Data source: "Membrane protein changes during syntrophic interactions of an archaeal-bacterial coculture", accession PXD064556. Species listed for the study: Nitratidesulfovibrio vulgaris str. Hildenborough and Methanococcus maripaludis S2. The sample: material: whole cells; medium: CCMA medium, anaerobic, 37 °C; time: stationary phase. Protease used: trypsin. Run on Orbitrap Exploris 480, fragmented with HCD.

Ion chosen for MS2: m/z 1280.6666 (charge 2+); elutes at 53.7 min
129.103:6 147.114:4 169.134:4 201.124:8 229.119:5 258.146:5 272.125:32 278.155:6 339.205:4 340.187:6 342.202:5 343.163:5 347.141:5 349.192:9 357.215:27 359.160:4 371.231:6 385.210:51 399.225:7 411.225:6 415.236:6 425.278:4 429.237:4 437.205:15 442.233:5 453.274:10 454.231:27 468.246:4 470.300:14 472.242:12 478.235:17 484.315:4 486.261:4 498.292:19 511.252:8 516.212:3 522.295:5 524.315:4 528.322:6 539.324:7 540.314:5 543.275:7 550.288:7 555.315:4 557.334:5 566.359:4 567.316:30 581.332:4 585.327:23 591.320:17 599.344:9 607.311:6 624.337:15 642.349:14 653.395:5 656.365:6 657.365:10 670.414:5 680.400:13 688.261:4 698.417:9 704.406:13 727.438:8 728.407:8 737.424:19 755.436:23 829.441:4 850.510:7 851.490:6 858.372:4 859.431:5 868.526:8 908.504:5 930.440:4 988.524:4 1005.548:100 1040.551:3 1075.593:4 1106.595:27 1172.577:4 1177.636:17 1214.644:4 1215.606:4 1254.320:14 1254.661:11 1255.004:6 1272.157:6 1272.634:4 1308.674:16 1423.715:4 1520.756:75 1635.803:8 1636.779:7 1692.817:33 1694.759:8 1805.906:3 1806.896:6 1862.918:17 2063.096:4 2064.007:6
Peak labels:
a2	129.103
y1	147.114
int(IS)	201.124
int(DI)	229.119
int(SLG)	258.146
b3	272.125
y2	278.155
int(DII)	342.202
int(GIGD)	343.163
y3	349.192
a4	357.215
int(ISLG)	371.231
b4	385.210
int(PGFI)	415.236
int(DIIS)	429.237
a5	470.300
y4	478.235
b5	498.292
int(PDMAT)	516.212
int(PGFII)	528.322
a6	557.334
b6-H2O	567.316
b6	585.327
y5	591.320
int(PGFIIE)	657.365
a7	670.414
b7-H2O	680.400
b7	698.417
y6	704.406
a8	727.438
b8-H2O	737.424
b8	755.436
b9-H2O	850.510
b9	868.526
y8	908.504
y9-NH3	988.524
y9	1005.548
y10	1106.595
y11	1177.636
p-NH3²⁺	1272.157
y12	1308.674
y13	1423.715
y14	1520.756
y15	1635.803
y16	1692.817
y17	1805.906
y17 13C	1806.896
y18	1862.918
Candidate: GVDIISLGIGDPDMATPGFIIEAMK
Probability: 99%
Precursor mass error: +8.7 ppm; Intensity explained: 68%; Bonds covered: 21 of 24; Precursor neutral mass: 2559.319 Da; Stretches of unproven order: G1-D3, G18-F19